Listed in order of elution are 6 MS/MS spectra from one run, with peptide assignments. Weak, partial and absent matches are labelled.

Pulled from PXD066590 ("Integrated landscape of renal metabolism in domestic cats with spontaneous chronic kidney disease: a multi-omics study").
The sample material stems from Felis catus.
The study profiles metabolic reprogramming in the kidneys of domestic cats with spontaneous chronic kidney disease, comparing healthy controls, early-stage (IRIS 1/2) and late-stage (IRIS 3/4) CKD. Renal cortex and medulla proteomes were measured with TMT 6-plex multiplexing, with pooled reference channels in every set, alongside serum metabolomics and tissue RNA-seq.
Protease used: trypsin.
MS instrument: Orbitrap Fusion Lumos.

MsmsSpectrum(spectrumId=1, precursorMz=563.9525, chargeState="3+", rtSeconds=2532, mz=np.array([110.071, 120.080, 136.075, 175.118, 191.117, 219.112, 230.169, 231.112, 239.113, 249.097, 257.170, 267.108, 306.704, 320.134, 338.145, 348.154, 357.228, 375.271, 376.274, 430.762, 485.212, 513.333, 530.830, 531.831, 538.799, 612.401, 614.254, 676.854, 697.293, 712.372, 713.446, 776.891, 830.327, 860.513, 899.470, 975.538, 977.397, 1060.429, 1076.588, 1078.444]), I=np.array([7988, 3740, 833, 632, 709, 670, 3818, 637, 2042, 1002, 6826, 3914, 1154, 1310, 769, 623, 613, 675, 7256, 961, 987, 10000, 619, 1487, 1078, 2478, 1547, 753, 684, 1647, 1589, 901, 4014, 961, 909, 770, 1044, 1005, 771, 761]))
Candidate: HEAFETDFTVHK[TMT6plex]
Reliability: 0.99
Fragment ions: 513.333 -> y2, 110.071 -> immonium H, 376.274 -> y1, 257.170 -> y2(2+), 830.327 -> b7, 267.108 -> b2, 230.169 -> tag ion, 120.080 -> immonium F, 612.401 -> y3, 239.113 -> a2, 712.372 -> y10(2+), 713.446 -> y4, 614.254 -> b5, 320.134 -> b3-H2O, 306.704 -> y3(2+), 538.799 -> y7(2+), 977.397 -> b8, 1060.429 -> b9-H2O, 249.097 -> b2-H2O, 485.212 -> b4, 430.762 -> y5(2+), 860.513 -> y5, 776.891 -> y11(2+), 1076.588 -> y7, 975.538 -> y6, 338.145 -> b3, 1078.444 -> b9, 676.854 -> y9(2+), 191.117 -> int(AF-CO), 697.293 -> b6-H2O, 219.112 -> int(AF), 348.154 -> int(EAF), 357.228 -> y4(2+)

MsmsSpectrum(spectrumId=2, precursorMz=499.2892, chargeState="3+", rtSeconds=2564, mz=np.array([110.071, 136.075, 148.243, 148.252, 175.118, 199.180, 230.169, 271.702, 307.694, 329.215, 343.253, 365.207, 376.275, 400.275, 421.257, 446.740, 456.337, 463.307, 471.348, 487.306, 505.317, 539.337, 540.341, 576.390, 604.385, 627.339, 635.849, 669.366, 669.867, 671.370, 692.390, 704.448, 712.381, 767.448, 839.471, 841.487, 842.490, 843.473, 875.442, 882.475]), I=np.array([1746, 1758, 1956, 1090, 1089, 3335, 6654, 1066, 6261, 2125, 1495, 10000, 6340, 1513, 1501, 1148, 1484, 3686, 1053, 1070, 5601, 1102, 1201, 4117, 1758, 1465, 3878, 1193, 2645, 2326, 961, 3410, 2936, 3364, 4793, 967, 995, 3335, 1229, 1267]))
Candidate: [TMT6plex]-RIN[Deamidated]DYVEK[TMT6plex]
Reliability: 0.98
Fragment ions: 365.207 -> b4(2+), 230.169 -> tag ion, 376.275 -> y1, 307.694 -> b3(2+), 505.317 -> y2, 767.448 -> y4, 712.381 -> b4-NH3, 136.075 -> immonium Y, 604.385 -> y3, 882.475 -> y5, 875.442 -> b5-NH3, 446.740 -> b5(2+), 487.306 -> y2-H2O

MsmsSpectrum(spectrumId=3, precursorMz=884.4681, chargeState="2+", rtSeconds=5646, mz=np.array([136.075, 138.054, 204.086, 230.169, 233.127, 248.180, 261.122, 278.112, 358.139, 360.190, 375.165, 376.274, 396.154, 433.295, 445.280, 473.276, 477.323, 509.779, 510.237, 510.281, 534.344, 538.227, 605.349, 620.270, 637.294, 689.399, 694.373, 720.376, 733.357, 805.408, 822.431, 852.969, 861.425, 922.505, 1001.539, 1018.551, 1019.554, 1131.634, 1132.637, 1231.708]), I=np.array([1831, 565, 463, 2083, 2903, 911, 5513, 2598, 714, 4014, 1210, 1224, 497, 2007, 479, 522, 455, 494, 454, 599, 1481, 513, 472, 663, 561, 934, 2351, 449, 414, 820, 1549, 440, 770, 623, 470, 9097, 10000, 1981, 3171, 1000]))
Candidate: YNPYVLPVQC[Carbamidomethyl]TGK[TMT6plex]
Reliability: 0.99
Fragment ions: 1019.554 -> y7 M+1, 1018.551 -> y7, 261.122 -> int(PY), 360.190 -> int(PYV), 233.127 -> int(PY-CO), 278.112 -> b2, 694.373 -> y4, 230.169 -> tag ion, 433.295 -> y2, 1131.634 -> y8, 136.075 -> immonium Y, 822.431 -> y5, 534.344 -> y3, 376.274 -> y1, 375.165 -> b3, 805.408 -> y5-NH3, 358.139 -> b3-NH3, 620.270 -> b5-NH3, 510.281 -> y7(2+) M+1, 637.294 -> b5, 473.276 -> int(PYVL), 538.227 -> b4, 509.779 -> y7(2+), 733.357 -> b6-NH3

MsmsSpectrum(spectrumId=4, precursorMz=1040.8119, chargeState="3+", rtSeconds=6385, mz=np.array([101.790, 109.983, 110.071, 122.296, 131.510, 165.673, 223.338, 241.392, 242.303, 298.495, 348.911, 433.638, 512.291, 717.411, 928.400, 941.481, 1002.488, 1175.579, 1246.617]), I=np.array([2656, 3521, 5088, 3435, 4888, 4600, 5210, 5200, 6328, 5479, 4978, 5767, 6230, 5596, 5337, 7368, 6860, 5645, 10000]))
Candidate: [TMT6plex]-EVVNSEDGSDC[Carbamidomethyl]DLSHAFSGSLGDLHSR with an M+1 precursor
Reliability: 0.60
Fragment ions: 1246.617 -> y12, 941.481 -> y9, 1002.488 -> b7, 512.291 -> y4, 1175.579 -> y11, 928.400 -> b15-H2O(2+), 110.071 -> immonium H

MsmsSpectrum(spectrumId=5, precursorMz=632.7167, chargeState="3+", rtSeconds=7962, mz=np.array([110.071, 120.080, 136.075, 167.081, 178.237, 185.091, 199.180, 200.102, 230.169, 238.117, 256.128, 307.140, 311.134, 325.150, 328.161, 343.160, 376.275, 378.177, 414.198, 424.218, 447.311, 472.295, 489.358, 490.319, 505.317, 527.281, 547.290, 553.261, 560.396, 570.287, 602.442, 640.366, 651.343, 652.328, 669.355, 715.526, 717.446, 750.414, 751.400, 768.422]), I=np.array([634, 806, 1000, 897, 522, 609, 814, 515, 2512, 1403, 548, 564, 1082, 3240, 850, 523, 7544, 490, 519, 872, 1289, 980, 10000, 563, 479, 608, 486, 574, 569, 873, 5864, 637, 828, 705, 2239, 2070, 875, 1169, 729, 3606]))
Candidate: QAQIEVVPSASALIIK[TMT6plex]
Reliability: 0.99
Fragment ions: 489.358 -> y2, 376.275 -> y1, 602.442 -> y3, 768.422 -> b7, 230.169 -> tag ion, 669.355 -> b6, 715.526 -> y4, 238.117 -> int(PSA-H2O), 750.414 -> b7-H2O, 311.134 -> b3-NH3, 167.081 -> int(PS-H2O), 570.287 -> b5, 424.218 -> b4-NH3, 328.161 -> b3, 651.343 -> b6-H2O, 751.400 -> b7-NH3, 652.328 -> b6-NH3, 185.091 -> int(PS), 527.281 -> int(PSASAL), 553.261 -> b5-NH3, 256.128 -> int(PSA), 343.160 -> int(PSAS), 414.198 -> int(PSASA), 200.102 -> b2

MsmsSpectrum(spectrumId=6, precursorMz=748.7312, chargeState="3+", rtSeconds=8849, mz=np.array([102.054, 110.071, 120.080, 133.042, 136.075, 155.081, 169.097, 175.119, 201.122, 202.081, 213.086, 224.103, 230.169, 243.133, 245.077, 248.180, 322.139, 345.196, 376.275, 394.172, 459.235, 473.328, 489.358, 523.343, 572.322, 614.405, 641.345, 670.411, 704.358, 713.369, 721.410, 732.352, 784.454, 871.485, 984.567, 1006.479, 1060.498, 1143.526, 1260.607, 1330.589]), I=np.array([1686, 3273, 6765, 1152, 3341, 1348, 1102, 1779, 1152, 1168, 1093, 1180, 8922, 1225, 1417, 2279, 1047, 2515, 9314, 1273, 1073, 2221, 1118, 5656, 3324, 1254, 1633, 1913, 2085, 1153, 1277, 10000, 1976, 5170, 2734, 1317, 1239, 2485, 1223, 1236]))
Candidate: [TMT6plex]-N[Deamidated]NLC[Carbamidomethyl]PSGSTVISNFFK[TMT6plex]
Reliability: 0.95
Fragment ions: 732.352 -> b4, 376.275 -> y1, 230.169 -> tag ion, 120.080 -> immonium F, 523.343 -> y2, 871.485 -> y5, 572.322 -> b3, 984.567 -> y6, 345.196 -> b1, 1143.526 -> b9-H2O, 704.358 -> a4, 784.454 -> y4, 670.411 -> y3, 1060.498 -> b8, 1260.607 -> b10, 202.081 -> int(SN), 133.042 -> immonium C(cam), 201.122 -> int(TV), 459.235 -> b2